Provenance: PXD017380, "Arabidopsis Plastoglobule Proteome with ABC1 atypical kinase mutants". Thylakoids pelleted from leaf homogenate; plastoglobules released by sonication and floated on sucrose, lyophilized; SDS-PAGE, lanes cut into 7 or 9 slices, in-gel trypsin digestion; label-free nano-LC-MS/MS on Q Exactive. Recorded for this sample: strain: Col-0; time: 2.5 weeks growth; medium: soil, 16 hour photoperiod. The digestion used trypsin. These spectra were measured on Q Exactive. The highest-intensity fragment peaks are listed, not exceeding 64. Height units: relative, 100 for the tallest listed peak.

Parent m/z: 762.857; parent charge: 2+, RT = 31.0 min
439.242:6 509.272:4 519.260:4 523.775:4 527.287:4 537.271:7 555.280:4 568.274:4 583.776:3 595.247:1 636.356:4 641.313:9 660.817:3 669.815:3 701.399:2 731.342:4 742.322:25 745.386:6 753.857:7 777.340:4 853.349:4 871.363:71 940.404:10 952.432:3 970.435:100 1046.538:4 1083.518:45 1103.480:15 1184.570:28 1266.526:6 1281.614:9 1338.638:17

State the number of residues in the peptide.
It has 13 residues.

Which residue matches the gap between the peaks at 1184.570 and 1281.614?
The gap equals 97.044 and corresponds to proline (P), which has a residue mass of 97.053.

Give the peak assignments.
a6 (527.287), b6-H2O (537.271), b6 (555.280), y4 (568.274), y9-H2O^2 (583.776), y10^2 (641.313), y11-H2O^2 (660.817), y5 (742.322), p-H2O^2 (753.857), y6-H2O (853.349), y6 (871.363), y7 (970.435), y8 (1083.518), y9 (1184.570), y10 (1281.614), y11 (1338.638)

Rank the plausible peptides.
GEGPTLVEC[Propionamide]ETYR
Chance of being right: 0.90
Not ruled out: -